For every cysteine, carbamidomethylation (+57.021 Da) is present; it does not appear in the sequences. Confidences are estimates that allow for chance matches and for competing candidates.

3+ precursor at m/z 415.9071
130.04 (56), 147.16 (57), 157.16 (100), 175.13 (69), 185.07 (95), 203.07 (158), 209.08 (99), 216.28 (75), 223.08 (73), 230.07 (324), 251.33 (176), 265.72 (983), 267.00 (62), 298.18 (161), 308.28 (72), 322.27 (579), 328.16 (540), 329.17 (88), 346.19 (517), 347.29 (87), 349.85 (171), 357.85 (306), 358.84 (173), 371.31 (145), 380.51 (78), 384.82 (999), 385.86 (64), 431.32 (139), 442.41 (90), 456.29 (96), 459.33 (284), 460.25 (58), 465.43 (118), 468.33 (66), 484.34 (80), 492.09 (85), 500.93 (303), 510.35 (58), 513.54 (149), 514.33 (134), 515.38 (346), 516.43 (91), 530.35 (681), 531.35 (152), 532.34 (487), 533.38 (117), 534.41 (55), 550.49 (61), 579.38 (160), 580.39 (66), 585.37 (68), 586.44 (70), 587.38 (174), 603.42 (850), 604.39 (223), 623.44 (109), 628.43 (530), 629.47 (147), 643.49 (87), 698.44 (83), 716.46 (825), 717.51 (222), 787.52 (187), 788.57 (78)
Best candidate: HAHIALATNAVK
Posterior probability: 0.99
Also possible: none in contention
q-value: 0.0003; From protein: NADH oxidase (NOxase) (nox, Q601A3); Position in protein: 296-307; Organism: Mesomycoplasma hyopneumoniae; Precursor neutral mass: 1244.699 Da; Stretches of unproven order: H1-A2
Peak identities:
130.04,y1-NH3
147.16,y1
209.08,b2
216.28,y4^2
230.07,b4^2
265.72,b5^2
322.27,b6^2
328.16,b3-H2O
346.19,b3
357.85,b7^2
431.32,y4
456.29,b9-H2O^2
459.33,b4
460.25,b4 13C
465.43,b9^2
500.93,b10^2
510.35,y10-H2O^2
530.35,b5
531.35,b5 13C
532.34,y5
533.38,y5 13C
550.49,b11^2
585.37,y6-H2O
586.44,y6-NH3
603.42,y6
604.39,y6 13C
643.49,b6
698.44,y7-H2O
716.46,y7
717.51,y7 13C
787.52,y8
788.57,y8 13C

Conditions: The study's record names Mesomycoplasma hyopneumoniae 232 and Mycoplasma feriruminatoris. Washed cell pellets lysed in urea or SDS (FASP) buffer, reduced, alkylated, digested with Lys-C then trypsin, C18 desalted; nanoLC C18 120 min gradient on LTQ-Orbitrap Velos Pro, positive DDA top-20 CID. Recorded for this sample: strain: 232; material: cells; medium: Hayflick medium without glucose with 0.5% sodium pyruvate; time: 48 h growth. Protease used: trypsin. Measured on LTQ Orbitrap Velos (CID). The fragment scans are low resolution (about ±0.5 m/z).